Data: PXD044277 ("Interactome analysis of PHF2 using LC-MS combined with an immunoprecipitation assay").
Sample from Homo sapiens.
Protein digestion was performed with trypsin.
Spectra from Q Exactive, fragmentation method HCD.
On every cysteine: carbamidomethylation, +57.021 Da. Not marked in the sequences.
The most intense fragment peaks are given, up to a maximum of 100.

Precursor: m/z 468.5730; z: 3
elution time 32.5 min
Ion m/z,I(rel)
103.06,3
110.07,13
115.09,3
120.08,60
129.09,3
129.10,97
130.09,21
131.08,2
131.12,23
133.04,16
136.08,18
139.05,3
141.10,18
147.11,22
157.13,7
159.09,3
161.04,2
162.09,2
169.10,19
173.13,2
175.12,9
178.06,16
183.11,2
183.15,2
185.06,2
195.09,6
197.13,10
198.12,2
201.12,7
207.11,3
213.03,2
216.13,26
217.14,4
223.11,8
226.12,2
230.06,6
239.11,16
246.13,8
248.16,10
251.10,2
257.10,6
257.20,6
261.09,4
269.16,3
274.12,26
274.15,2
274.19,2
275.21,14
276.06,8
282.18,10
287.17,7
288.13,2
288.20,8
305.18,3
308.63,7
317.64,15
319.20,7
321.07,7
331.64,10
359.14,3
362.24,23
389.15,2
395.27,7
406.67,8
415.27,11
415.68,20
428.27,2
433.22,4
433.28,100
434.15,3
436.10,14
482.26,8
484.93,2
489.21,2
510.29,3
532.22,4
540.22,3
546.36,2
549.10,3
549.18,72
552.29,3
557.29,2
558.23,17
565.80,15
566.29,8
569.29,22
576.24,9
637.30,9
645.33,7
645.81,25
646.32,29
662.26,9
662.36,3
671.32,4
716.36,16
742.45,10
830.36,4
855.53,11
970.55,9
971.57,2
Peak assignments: 433.28 = y4, 129.10 = y1-H2O, 549.18 = b4, 646.32 = y11^2 13C, 274.12 = b2, 645.81 = y11^2, 362.24 = y3, 147.11 = y1, 130.09 = y1-NH3, 133.04 = imm. C(cam), 565.80 = y10^2, 275.21 = y2, 436.10 = int CCD, 855.53 = y8, 415.27 = y4-H2O, 742.45 = y7, 637.30 = y11-NH3^2, 970.55 = y9, 662.26 = b5, 246.13 = a2, 287.17 = int ASK, 257.20 = y2-H2O, 217.14 = y4^2, 269.16 = int ASK-H2O, 434.15 = b3, 428.27 = y8^2, 546.36 = y5, 389.15 = int CDL, 557.29 = y10-NH3^2
Candidate: ICCDLD[-18.0106]VLASKK [85%]
Mods: dehydration on D6; Molecular formula: C59H102N16O19S2; Calculated monoisotopic mass: 1402.6949 Da; Precursor mass error: +1.6 ppm; Cleavages seen: 10 of 11; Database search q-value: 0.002; Protein match: Propionyl-CoA carboxylase beta chain, mitochondrial (PCCB, P05166); Neutral mass: 1402.697 Da